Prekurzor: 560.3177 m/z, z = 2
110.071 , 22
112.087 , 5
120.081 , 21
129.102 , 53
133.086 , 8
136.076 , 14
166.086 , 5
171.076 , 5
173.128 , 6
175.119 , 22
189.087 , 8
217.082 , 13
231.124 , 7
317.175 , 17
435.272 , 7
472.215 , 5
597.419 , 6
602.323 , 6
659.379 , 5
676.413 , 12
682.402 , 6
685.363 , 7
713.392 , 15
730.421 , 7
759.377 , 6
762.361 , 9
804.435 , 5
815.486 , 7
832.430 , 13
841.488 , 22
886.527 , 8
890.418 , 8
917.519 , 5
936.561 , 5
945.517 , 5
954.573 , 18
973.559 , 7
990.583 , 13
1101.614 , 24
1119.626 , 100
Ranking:
* ESARQLFLR (prob. 0.99)
Modifications: none | Precursor mass error: +1.1 ppm | Intensity explained: 48% | Cleavages seen: 6 of 8 | Taxon: Homo sapiens | Measured neutral mass: 1118.621 Da
Matched peaks:
y1	175.119
y3	435.272
y5	676.413
y8	990.583
b2	217.082
b6	685.363
b7	832.430
b8	945.517
y6-NH3	815.486
y7-NH3	886.527
y8-NH3	973.559
a2	189.087
a7	804.435
a8	917.519
parent	1119.626
immonium R-NH3	112.087
immonium F	120.081
Probably co-isolated: DEARIKKLF (2+, m/z 560.33): y1 166.086, b4 472.215, b6 713.392, b7 841.488, b8 954.573

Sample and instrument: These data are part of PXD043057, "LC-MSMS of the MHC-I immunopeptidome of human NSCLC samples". Biological source: Homo sapiens. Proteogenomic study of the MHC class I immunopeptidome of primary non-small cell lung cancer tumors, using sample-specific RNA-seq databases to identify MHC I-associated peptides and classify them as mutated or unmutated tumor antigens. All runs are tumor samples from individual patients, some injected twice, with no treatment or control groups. Experimental condition: material: lung tumor tissue; clinical group: non-small cell lung carcinoma; extract: MHC class I immunoprecipitation (W6/32), eluted peptides. No enzymatic digestion preceded the measurement of these peptides. Instrument of acquisition: orbitrap.